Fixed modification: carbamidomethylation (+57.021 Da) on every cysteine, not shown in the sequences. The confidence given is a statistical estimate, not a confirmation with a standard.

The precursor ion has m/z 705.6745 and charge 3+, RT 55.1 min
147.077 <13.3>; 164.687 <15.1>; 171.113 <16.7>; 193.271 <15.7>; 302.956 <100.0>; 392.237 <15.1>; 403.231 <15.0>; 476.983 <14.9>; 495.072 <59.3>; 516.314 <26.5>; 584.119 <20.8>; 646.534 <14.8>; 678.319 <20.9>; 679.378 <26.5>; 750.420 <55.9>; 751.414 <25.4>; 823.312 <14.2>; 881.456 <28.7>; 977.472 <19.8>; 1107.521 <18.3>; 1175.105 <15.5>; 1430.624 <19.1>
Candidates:
1) LGEEQKYEEQMAYLQQK	90%
Calculated monoisotopic mass: 2113.9990 Da
Matched intensity: 30%
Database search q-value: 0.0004
Neutral mass: 2114.002 Da
Fragment matches:
403.231 → y3+
516.314 → y4+
679.378 → y5+
750.420 → y6+
881.456 → y7+
171.113 → b2+

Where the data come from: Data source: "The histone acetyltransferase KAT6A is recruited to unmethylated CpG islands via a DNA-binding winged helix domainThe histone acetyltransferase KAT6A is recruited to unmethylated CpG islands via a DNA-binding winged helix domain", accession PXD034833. The sample analysed here came from Homo sapiens. The proteins underwent trypsin digestion. Peptides were fragmented with HCD and the spectra were recorded on Q Exactive HF.